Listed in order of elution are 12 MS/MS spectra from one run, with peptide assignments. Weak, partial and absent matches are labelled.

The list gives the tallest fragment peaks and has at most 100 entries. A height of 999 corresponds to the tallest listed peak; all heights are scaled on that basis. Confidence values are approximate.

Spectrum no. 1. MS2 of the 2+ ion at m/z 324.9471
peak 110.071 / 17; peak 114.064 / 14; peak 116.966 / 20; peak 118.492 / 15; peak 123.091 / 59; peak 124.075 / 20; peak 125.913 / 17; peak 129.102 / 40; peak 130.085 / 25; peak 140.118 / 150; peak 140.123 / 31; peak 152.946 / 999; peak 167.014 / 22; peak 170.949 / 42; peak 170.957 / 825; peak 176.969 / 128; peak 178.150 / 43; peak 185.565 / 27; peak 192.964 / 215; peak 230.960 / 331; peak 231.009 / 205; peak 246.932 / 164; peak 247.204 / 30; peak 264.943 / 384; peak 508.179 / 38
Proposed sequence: unidentified

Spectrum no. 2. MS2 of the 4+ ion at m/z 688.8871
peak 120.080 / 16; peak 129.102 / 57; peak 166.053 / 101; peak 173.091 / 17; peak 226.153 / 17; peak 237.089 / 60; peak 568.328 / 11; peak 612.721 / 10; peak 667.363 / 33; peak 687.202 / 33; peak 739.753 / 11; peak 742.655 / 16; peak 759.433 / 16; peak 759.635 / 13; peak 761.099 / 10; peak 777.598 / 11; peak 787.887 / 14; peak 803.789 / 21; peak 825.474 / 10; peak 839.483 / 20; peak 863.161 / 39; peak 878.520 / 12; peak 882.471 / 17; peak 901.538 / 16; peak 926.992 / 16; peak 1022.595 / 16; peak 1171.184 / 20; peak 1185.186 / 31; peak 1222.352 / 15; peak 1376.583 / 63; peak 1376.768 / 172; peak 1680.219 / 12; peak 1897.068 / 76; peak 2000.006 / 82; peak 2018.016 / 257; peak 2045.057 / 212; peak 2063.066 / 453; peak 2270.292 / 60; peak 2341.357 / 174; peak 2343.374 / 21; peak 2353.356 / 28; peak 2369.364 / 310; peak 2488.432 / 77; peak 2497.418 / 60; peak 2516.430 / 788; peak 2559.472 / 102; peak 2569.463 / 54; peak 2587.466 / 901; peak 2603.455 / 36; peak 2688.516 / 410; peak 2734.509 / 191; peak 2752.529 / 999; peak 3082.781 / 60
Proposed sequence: (ac)-SSKKAKTKTTKKRPQRATSNVFAM(ox)
Probability correct: 90%
Modifications: acetylation on the N-terminus and oxidation on M24 | Intensity explained: 63% | Order taken from the database: S1-K3, K4-K8, T9-N20
Peak labels: F immonium at 120.080, y1 at 166.053, b3^2 at 173.091, y2 at 237.089, b22^3 at 839.483, b23^3 at 863.161, b8 at 901.538, b21^2 at 1185.186, parent^2 at 1376.768, b20 at 2270.292, a21 at 2341.357, b21 at 2369.364, a22 at 2488.432, b22 at 2516.430, a23 at 2559.472, b23-18 at 2569.463, b23 at 2587.466, parent at 2752.529

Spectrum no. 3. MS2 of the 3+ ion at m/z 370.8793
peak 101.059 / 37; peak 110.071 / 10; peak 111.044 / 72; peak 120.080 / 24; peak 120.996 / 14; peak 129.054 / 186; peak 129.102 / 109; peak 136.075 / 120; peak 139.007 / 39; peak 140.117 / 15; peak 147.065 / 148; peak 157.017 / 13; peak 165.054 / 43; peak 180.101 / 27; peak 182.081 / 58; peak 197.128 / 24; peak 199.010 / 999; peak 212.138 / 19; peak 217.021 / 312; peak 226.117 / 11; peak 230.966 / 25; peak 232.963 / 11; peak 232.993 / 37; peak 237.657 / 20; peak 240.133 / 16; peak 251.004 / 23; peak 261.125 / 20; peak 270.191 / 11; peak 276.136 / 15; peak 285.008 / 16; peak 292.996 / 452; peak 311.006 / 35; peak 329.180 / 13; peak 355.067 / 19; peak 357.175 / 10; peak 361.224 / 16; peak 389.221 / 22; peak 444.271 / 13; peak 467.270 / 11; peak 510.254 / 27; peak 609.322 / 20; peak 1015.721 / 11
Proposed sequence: LM(ox)KIVKEAY
Probability correct: 90%
Modifications: oxidation on M2 | Intensity explained: 10% | Order taken from the database: L1-M2, K6-A8
Peak labels: Y immonium at 136.075, y1 at 182.081, b2-64 at 197.128, b2 at 261.125, a3 at 361.224, b3 at 389.221, y4 at 510.254, y5 at 609.322

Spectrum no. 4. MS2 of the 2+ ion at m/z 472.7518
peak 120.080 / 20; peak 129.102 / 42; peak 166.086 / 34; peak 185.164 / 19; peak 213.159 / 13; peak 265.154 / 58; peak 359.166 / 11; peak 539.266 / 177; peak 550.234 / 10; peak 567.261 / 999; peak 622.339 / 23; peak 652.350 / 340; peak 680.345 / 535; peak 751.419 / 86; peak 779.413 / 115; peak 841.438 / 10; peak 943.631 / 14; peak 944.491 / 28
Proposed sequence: SDRAHIVF
Probability correct: 65%
Alternative assignments: SDRAHLVF (35%)
Peak labels, taking the likeliest candidate: F immonium at 120.080, y1 at 166.086, internal IV-28 at 185.164, internal IV at 213.159, y2 at 265.154, b3 at 359.166, a5 at 539.266, b5-17 at 550.234, b5 at 567.261, a6 at 652.350, b6 at 680.345, a7 at 751.419, b7 at 779.413, parent at 944.491

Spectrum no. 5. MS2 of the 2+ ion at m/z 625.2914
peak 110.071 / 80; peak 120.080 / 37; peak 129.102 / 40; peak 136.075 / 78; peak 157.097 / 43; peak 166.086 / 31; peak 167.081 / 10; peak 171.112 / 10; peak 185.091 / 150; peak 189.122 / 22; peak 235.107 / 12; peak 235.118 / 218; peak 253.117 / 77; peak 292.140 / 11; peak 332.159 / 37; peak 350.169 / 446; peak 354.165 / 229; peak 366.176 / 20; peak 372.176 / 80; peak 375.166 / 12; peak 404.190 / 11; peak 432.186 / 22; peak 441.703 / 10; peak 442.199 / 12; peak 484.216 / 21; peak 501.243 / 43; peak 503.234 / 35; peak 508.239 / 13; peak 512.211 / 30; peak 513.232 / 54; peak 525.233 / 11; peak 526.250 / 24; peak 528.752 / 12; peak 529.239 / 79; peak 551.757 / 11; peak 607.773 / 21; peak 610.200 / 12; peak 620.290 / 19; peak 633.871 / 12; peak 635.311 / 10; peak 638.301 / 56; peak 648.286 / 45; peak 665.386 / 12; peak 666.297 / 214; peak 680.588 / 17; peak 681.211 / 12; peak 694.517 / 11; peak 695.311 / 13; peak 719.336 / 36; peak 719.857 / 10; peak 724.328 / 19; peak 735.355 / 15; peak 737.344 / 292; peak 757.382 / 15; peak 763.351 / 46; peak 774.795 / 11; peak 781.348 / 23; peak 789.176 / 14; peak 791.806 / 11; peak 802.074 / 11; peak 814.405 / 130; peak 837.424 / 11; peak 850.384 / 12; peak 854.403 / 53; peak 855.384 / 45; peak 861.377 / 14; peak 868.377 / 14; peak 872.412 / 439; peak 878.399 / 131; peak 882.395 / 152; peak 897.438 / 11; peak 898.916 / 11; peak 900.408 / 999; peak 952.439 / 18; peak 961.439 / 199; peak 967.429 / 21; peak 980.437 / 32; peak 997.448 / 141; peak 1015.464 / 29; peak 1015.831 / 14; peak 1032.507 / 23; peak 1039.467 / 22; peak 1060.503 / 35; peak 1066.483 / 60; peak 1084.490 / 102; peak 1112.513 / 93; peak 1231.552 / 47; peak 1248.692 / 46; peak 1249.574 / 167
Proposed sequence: HPHPGPNYPSF
Probability correct: 99%
Modifications: none | Intensity explained: 72% | Order taken from the database: P6-N7
Peak labels: H immonium at 110.071, F immonium at 120.080, Y immonium at 136.075, internal PS-28 at 157.097, y1 at 166.086, internal PS-18 at 167.081, internal PS at 185.091, y2-18 at 235.107, b2 at 235.118, y2 at 253.117, internal HPG at 292.140, y3-18 at 332.159, y3 at 350.169, b3-18 at 354.165, internal PGPN at 366.176, b3 at 372.176, internal PNY at 375.166, internal GPNY at 432.186, b8-18^2 at 441.703, b8-17^2 at 442.199, y4 at 513.232, b5 at 526.250, internal PGPNY at 529.239, b7-18 at 719.336, y6 at 724.328, b7 at 737.344, y7 at 781.348, y8-17 at 861.377, a8 at 872.412, y8 at 878.399, b8-18 at 882.395, b8 at 900.408, b9-17 at 980.437, y9 at 1015.464, b10-18 at 1066.483, b10 at 1084.490, y10 at 1112.513, parent at 1249.574

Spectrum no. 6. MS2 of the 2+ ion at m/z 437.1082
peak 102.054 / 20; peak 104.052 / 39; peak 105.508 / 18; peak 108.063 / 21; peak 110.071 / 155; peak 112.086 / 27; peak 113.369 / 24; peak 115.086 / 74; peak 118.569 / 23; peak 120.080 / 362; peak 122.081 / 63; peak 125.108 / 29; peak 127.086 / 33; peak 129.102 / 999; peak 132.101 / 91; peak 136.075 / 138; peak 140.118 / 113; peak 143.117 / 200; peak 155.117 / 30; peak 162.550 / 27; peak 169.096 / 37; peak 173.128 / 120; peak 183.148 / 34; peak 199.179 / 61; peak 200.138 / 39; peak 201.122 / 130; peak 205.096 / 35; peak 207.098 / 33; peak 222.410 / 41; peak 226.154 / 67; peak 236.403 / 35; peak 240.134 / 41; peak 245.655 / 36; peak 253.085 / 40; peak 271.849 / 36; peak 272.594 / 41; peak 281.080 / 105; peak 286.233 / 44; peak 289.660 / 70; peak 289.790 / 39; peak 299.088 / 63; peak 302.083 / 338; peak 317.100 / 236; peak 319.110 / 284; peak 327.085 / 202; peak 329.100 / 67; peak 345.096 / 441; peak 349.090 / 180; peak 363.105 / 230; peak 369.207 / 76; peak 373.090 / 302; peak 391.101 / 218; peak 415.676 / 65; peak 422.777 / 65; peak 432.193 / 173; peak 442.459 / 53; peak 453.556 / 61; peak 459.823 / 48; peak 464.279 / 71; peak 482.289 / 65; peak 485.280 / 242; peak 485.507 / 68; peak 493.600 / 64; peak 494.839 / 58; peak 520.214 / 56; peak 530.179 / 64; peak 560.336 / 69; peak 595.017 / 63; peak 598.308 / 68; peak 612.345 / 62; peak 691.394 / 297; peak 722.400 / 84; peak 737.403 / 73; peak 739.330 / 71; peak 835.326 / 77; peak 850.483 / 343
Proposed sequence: none found

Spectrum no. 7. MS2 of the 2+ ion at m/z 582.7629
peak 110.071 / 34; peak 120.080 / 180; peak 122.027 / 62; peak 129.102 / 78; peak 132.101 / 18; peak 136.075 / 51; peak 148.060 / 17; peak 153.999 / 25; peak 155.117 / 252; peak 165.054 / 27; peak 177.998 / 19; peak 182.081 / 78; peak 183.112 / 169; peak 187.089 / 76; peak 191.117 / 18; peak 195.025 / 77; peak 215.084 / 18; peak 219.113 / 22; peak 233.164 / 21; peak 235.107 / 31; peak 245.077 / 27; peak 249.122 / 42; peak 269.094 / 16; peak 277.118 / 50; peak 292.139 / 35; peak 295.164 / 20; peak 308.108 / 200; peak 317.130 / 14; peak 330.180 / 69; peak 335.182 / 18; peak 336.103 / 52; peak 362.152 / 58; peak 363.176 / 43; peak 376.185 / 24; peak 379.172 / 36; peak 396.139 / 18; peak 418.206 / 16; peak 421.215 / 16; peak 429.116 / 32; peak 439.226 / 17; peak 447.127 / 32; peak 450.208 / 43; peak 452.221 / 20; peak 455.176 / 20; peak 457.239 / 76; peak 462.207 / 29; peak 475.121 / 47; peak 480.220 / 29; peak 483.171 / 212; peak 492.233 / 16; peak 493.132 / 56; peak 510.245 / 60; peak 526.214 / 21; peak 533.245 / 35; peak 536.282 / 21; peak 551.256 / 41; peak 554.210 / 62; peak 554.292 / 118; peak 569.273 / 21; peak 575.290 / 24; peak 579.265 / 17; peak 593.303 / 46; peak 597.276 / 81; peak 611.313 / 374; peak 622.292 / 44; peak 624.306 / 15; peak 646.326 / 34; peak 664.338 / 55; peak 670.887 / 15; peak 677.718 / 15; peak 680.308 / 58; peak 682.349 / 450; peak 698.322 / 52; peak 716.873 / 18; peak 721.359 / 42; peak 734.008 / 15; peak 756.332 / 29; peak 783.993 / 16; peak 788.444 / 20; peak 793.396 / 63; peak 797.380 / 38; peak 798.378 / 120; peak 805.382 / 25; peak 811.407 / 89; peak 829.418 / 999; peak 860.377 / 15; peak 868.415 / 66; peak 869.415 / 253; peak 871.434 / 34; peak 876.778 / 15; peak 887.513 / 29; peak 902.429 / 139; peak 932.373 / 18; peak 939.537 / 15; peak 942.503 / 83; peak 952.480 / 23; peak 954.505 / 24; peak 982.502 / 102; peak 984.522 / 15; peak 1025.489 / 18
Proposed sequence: no peptide assigned

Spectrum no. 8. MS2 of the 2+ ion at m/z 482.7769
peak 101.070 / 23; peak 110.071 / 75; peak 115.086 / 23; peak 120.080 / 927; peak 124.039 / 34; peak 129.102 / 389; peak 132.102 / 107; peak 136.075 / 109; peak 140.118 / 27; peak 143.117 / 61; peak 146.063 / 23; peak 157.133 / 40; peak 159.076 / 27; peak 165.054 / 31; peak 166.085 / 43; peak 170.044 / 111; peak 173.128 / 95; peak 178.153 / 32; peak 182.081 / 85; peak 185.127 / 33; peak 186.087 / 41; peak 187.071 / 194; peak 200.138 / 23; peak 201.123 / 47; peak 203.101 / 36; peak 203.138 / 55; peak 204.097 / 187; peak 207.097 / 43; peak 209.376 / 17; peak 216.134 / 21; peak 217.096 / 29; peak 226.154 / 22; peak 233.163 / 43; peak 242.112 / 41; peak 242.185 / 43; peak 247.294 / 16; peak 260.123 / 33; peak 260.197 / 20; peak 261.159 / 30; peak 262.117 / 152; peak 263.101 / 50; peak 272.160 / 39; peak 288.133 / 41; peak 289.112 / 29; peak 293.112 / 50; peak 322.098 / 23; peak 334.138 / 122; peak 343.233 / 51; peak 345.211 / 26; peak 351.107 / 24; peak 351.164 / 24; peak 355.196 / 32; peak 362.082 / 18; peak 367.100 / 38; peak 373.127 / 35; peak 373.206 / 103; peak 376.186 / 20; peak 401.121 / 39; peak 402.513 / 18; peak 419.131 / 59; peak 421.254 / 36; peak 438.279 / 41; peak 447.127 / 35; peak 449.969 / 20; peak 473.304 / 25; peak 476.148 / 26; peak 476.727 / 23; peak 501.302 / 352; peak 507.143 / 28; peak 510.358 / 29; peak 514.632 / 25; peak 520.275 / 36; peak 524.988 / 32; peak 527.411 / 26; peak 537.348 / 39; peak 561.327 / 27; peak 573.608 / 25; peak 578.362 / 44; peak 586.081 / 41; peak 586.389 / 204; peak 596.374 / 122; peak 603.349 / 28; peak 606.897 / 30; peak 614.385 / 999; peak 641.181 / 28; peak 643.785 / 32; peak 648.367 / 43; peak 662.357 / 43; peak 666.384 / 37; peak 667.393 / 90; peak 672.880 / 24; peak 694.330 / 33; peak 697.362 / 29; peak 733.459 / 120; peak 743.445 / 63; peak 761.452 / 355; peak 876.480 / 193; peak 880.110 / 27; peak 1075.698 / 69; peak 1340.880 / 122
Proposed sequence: KLTSALFNA
Probability correct: 99%
Modifications: none | Intensity explained: 56% | Order taken from the database: K1-L2, S4-A5, N8-A9
Peak labels: F immonium at 120.080, internal AL-28 at 157.133, internal SA at 159.076, internal AL at 185.127, y2-18 at 186.087, y2-17 at 187.071, y2 at 204.097, internal LF-28 at 233.163, internal TSA-18 at 242.112, b2 at 242.185, internal TSA at 260.123, internal LF at 261.159, internal FN at 262.117, internal SAL at 272.160, y3-17 at 334.138, b3 at 343.233, y3 at 351.164, internal LTSA at 373.206, a5 at 473.304, b5 at 501.302, a6 at 586.389, b6-18 at 596.374, b6 at 614.385, a7 at 733.459, b7-18 at 743.445, b7 at 761.452

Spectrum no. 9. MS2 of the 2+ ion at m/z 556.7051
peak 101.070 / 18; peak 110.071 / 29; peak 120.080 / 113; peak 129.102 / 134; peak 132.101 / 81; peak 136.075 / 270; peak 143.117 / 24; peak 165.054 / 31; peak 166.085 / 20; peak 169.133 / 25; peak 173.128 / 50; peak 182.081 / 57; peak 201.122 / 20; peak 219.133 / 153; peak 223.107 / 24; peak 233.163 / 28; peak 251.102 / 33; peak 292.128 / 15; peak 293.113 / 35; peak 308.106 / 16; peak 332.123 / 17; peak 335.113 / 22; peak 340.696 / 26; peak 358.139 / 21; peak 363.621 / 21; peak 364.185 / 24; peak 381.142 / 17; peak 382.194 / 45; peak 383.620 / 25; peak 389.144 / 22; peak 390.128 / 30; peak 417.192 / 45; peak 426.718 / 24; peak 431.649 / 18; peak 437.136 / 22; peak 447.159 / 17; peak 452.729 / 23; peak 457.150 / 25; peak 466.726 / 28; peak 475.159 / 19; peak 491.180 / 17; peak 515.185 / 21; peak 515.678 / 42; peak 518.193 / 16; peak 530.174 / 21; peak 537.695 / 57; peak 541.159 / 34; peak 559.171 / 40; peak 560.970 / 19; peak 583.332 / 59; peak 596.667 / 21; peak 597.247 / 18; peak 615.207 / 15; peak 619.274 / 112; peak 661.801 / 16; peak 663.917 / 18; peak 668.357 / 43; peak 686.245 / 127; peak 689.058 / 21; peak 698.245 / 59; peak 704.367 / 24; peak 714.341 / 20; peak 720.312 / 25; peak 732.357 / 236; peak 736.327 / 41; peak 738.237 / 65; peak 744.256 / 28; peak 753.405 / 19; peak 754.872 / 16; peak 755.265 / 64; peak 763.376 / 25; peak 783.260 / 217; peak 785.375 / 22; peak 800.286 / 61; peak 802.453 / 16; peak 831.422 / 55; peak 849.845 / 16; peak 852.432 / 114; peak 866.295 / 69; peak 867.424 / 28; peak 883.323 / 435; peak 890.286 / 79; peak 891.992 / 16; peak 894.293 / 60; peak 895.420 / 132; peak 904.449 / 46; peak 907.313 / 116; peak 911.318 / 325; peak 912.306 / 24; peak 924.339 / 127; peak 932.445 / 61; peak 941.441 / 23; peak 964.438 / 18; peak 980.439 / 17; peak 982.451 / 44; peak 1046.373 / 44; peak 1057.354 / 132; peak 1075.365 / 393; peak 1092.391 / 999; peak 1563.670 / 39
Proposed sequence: no reliable match

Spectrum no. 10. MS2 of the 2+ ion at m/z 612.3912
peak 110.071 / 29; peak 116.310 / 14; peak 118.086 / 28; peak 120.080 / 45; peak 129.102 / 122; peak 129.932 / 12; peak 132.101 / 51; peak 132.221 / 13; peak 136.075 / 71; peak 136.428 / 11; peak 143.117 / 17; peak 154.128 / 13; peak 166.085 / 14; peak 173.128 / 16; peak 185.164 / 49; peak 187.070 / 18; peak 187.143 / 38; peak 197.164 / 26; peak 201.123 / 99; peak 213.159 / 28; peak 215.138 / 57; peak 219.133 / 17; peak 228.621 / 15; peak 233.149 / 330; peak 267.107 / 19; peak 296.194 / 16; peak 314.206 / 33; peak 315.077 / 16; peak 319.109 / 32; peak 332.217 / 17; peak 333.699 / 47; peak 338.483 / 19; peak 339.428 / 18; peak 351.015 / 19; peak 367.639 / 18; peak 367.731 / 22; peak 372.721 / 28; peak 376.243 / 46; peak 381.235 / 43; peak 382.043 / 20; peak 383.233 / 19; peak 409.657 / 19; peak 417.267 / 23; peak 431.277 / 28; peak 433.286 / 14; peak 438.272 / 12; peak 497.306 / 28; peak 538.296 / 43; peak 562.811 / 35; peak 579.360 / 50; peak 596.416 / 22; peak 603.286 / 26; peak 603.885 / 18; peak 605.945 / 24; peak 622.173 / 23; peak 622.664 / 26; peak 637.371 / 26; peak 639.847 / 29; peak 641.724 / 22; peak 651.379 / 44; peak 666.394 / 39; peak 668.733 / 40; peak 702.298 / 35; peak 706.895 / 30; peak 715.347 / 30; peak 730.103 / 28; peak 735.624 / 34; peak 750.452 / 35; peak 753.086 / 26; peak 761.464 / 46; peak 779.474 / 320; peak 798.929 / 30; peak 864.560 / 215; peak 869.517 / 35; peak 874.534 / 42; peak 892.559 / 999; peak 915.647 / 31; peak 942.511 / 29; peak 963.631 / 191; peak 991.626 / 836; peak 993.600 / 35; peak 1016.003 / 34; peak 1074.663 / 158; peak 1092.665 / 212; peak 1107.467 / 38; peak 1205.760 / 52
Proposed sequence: KLLSHSLLVTL
Probability correct: 99%
Modifications: none | Intensity explained: 68% | Order taken from the database: K1-H5
Peak labels: H immonium at 110.071, y1 at 132.101, internal LS-28 at 173.128, internal LV-28 at 185.164, internal LS at 201.123, internal LV at 213.159, y2-18 at 215.138, y2 at 233.149, y3-18 at 314.206, y3 at 332.217, b6^2 at 333.699, b7-18^2 at 381.235, b8-17^2 at 438.272, b5 at 579.360, b6 at 666.394, b7-18 at 761.464, b7 at 779.474, a8 at 864.560, b8 at 892.559, a9 at 963.631, b9 at 991.626, b10-18 at 1074.663, b10 at 1092.665

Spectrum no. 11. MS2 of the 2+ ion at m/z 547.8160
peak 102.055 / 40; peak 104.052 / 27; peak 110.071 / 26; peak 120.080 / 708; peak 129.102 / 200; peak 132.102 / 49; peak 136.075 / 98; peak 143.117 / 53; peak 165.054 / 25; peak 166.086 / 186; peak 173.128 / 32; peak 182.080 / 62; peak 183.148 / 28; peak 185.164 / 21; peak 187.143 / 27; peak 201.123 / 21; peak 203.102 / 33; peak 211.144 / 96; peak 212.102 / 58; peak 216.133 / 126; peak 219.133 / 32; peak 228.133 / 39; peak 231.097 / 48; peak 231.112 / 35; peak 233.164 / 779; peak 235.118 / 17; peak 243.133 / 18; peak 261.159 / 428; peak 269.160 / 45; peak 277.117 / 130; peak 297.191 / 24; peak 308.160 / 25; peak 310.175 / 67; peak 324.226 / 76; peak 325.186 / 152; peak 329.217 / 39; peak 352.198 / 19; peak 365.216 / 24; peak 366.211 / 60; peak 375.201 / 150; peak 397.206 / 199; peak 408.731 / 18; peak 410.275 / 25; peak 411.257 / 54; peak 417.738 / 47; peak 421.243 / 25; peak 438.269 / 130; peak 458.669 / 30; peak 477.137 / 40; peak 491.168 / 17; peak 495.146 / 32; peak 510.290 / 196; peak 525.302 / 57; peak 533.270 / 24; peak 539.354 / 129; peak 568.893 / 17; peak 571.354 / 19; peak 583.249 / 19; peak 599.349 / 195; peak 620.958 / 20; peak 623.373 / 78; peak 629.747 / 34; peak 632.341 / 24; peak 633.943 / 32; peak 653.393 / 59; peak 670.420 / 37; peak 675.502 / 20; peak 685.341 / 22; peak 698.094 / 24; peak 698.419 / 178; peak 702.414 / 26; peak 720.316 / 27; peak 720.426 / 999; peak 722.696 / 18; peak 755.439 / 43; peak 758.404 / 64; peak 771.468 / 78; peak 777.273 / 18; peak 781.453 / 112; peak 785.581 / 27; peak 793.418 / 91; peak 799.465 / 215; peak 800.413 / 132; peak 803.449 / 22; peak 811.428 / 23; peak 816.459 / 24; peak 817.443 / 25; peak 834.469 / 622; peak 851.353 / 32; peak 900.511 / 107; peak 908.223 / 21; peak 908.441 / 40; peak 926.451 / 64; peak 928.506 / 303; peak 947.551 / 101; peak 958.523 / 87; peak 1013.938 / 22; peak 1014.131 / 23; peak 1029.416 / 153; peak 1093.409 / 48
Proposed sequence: FLNPPLPPSI
Probability correct: 95%
Modifications: none | Intensity explained: 47% | Order taken from the database: P5-P8
Peak labels: F immonium at 120.080, y1 at 132.102, internal PL-28 at 183.148, y2-18 at 201.123, internal PL at 211.144, internal NP at 212.102, y2 at 219.133, internal LN at 228.133, a2 at 233.164, b2 at 261.159, internal LNP at 325.186, b3 at 375.201, y6 at 623.373, y7-18 at 702.414, y7 at 720.426, y8-18 at 816.459, y8-17 at 817.443, y8 at 834.469, y9 at 947.551

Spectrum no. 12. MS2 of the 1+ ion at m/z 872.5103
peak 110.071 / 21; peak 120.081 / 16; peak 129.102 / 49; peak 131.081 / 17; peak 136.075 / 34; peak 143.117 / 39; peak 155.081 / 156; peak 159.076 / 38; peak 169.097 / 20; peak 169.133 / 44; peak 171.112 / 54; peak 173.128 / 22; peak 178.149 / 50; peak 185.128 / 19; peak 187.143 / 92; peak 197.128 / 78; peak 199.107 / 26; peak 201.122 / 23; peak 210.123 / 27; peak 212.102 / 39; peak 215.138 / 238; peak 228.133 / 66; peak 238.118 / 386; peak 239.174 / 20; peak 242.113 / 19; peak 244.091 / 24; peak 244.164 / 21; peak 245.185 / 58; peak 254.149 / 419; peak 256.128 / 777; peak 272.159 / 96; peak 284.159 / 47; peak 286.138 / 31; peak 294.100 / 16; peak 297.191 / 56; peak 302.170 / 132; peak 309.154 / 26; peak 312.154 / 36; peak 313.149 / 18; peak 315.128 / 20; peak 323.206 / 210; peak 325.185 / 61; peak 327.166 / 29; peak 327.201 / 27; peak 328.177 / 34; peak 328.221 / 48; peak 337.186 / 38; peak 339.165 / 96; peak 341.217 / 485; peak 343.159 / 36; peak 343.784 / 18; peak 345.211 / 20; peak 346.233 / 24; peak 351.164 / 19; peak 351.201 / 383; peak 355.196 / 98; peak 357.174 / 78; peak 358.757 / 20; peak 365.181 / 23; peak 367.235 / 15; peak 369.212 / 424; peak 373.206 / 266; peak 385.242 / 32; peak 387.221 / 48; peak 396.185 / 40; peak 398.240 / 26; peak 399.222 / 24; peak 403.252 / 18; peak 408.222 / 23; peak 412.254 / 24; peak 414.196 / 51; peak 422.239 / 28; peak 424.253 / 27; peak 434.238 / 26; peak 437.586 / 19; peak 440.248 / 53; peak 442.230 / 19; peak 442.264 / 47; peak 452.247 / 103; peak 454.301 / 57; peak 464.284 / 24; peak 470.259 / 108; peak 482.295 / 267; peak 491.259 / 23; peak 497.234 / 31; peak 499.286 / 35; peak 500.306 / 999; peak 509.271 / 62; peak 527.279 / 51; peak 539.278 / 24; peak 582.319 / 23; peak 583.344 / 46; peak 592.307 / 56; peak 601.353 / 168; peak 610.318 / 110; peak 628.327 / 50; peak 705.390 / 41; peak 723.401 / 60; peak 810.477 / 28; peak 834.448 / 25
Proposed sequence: ASITPGTIL
Probability correct: 99%
Modifications: none | Intensity explained: 54% | Order taken from the database: A1-S2
Peak labels: a2 at 131.081, b2 at 159.076, internal TPG-18 at 238.118, a3 at 244.164, y2 at 245.185, internal TPG at 256.128, b3 at 272.159, internal SIT-18 at 284.159, internal SIT at 302.170, y3-18 at 328.221, a4 at 345.211, y3 at 346.233, b4-18 at 355.196, internal TPGT at 357.174, internal ITPG at 369.212, b4 at 373.206, y4-18 at 385.242, internal SITP at 399.222, y4 at 403.252, a5 at 442.264, b5-18 at 452.247, b5 at 470.259, y5-18 at 482.295, a6 at 499.286, y5 at 500.306, b6-18 at 509.271, b6 at 527.279, y6-18 at 583.344, y6 at 601.353, b7-18 at 610.318, b7 at 628.327, b8-18 at 723.401

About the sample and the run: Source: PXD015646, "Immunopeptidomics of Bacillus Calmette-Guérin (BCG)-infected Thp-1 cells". PMA-differentiated THP-1 cells infected with BCG-GFP; lysis, immunoprecipitation with W6/32 (HLA class I), acid elution, RP-HPLC cleanup into two pooled fractions (odd/even); nanoLC-MS/MS on Orbitrap Fusion Lumos, HCD, searched with no enzyme specificity. Sample details: organism: Homo sapiens infected with Mycobacterium bovis BCG; strain: THP-1; material: macrophage-like cells (PMA-differentiated); treatment: infection with BCG-GFP; extract: HLA class I-bound peptides (W6/32 immunoprecipitation); fraction: pooled odd HPLC fractions. Which protease was used? None; the peptides were measured undigested. The peptides were measured on Orbitrap Fusion Lumos.